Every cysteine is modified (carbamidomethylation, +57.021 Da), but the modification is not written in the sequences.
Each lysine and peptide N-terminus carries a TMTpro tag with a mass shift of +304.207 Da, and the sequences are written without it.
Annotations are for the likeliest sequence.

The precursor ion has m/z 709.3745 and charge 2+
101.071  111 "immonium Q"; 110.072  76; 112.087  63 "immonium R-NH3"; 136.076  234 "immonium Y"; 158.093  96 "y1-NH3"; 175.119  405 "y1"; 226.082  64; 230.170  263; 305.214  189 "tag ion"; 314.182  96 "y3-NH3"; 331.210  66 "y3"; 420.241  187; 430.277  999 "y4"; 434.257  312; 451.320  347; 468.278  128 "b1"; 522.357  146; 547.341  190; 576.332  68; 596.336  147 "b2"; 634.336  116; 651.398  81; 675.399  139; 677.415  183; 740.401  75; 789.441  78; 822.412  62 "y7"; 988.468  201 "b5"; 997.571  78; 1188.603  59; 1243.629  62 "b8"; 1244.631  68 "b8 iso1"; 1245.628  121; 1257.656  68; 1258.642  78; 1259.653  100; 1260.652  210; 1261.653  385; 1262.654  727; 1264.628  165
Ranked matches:
- YQYNDVGVR (confidence 0.99)
PTMs: only the fixed ones
Formula: C57[13C]7H97N15[15N]2O19
Calculated monoisotopic mass: 1416.7322 Da
Precursor mass error: +1.6 ppm
Explained intensity: 40%
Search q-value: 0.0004
Observed mass: 1416.734 Da

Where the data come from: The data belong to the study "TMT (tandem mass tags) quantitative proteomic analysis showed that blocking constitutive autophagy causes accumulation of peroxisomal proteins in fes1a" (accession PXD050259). The sample was taken from Arabidopsis thaliana. Conditions of this sample: material: seedlings; medium: MS solid medium. For digestion, trypsin was used. Measured on Q Exactive HF (HCD).